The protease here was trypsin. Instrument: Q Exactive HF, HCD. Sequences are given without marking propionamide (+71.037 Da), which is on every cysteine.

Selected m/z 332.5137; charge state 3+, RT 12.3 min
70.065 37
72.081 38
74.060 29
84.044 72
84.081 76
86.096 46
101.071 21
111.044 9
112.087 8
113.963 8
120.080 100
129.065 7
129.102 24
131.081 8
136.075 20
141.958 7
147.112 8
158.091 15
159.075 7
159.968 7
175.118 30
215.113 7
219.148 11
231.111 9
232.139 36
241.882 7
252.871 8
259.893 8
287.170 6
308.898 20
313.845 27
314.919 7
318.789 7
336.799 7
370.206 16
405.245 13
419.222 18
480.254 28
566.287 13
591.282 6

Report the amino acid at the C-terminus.
R, that is, arginine.

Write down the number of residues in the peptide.
Length: 9 residues.

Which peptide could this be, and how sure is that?
1. KSATQFTGR, confident

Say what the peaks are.
74.060 [imm. T]; 84.044 [imm. Q-NH3]; 84.081 [imm. K-NH3]; 101.071 [imm. Q]; 112.087 [imm. R-NH3]; 120.080 [imm. F]; 158.091 [y1-NH3]; 175.118 [y1]; 215.113 [y2-NH3]; 232.139 [y2]; 287.170 [b3]; 370.206 [b4-H2O]; 480.254 [y4]; 591.282 [y5-NH3]

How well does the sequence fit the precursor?
Theoretical m/z 332.5138; mass error -0.3 ppm.